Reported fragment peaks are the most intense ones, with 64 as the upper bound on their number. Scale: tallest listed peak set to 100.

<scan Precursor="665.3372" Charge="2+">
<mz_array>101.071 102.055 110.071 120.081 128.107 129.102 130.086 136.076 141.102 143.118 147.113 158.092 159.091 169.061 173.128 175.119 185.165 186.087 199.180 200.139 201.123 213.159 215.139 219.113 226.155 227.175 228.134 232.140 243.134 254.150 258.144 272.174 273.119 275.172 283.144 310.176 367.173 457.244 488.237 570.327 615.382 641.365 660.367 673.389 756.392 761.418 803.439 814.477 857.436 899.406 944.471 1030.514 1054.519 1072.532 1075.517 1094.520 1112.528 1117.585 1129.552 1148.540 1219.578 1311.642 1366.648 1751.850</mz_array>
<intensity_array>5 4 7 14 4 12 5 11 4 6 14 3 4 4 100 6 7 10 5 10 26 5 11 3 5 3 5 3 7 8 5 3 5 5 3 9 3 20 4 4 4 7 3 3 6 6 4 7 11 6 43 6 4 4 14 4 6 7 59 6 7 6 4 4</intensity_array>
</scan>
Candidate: SIGQSTDAIFYK
Estimated probability: 99%
Not ruled out: nothing close
Modifications: none; Theoretical neutral mass: 1328.6612 Da; Matched intensity: 63%; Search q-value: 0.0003; Precursor neutral mass: 1328.660 Da; Stretches of unproven order: S1-I2
Annotation: 101.07 is imm Q, 120.08 is imm F, 129.10 is y1-H2O, 130.09 is y1-NH3, 136.08 is imm Y, 147.11 is y1, 158.09 is int. GQ-CO, 173.13 is a2, 186.09 is int. GQ, 201.12 is b2, 258.14 is b3, 273.12 is int. GQS, 310.18 is y2, 457.24 is y3, 570.33 is y4, 641.37 is y5, 756.39 is y6, 857.44 is y7, 944.47 is y8, 1054.52 is y9-H2O, 1072.53 is y9, 1112.53 is y10-NH3, 1129.55 is y10

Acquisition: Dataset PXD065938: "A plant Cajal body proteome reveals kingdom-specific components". The sample was prepared from Nicotiana benthamiana. Conditions of this sample: material: leaf nuclear fractions and isolated Cajal bodies; extract: fluorescence-activated sorted nuclei and particles, crosslink reversed; method: label-free, Orbitrap Exploris 480, top20 HCD; pooled peak list. Proteins were digested with trypsin. Fragment m/z values are singly charged equivalents where a charge could be assigned, and as recorded otherwise.